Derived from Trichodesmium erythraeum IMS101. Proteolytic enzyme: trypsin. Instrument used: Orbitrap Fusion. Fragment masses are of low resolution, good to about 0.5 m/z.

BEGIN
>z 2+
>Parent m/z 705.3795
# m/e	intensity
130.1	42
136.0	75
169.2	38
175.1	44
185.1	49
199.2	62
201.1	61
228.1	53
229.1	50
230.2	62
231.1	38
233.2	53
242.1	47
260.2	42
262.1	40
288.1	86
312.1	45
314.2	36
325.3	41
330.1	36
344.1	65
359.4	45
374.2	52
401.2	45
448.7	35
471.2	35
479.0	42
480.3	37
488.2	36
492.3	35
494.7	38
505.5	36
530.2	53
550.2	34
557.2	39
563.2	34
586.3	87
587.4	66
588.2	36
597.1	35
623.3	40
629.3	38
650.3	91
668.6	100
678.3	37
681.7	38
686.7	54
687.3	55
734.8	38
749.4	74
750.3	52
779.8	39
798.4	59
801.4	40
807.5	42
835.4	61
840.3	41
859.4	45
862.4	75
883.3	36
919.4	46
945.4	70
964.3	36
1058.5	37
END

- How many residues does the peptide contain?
  13 residues long.

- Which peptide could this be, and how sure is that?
  SSLLM[Oxidation]LVSAM[Oxidation]IGR, probability 99%

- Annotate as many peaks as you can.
  175.1 y(1) or b(2), 260.2 a(3), 288.1 b(3), 401.2 b(4), 492.3 y(4), 530.2 b(5)-H2O, 563.2 y(5), 650.3 y(6), 749.4 y(7), 862.4 y(8)

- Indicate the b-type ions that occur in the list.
  b3 and b4.

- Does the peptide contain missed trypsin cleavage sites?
  None.

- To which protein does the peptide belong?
  S-adenosylmethionine:tRNA ribosyltransferase-isomerase (queA, Q118B2), residues 324 to 336.